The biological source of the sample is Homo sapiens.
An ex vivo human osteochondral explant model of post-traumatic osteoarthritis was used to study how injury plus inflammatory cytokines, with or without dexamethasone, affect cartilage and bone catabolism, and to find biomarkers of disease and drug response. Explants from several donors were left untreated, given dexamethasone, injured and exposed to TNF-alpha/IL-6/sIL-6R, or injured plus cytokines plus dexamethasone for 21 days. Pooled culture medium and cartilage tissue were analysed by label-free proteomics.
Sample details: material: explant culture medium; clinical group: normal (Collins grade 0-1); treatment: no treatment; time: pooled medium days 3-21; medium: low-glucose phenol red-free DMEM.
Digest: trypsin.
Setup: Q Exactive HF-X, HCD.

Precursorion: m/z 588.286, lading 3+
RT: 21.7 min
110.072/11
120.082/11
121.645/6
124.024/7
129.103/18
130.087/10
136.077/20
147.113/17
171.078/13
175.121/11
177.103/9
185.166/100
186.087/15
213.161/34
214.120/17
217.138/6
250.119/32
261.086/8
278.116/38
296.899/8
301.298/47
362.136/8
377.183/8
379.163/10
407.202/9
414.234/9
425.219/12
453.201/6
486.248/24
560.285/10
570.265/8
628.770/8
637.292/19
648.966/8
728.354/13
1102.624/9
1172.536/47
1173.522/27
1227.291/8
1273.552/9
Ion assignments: 110.07 (imm(H)), 129.10 (y1-18), 130.09 (y1-17), 136.08 (imm(Y)), 147.11 (y1), 185.17 (a2), 213.16 (b2), 214.12 (internal VN), 250.12 (internal NY-28), 278.12 (internal NY), 377.18 (internal VNY), 379.16 (internal NYT), 486.25 (y4-18), 628.77 (y11-17^2+), 637.29 (y11^2+), 728.35 (y6), 1172.54 (b10), 1273.55 (y11)
Leading candidate: IVNYTPDMTHSEVEK
Estimated probability: 90%
Competing matches: none
PTMs: none; Monoisotopic mass: 1761.8244 Da; Protein: Collagenase 3 (MMP13, P45452); Measured neutral mass: 1761.836 Da; Order not fixed by the main ion series: I1-V2, N3-Y4, T5-T9, S11-E14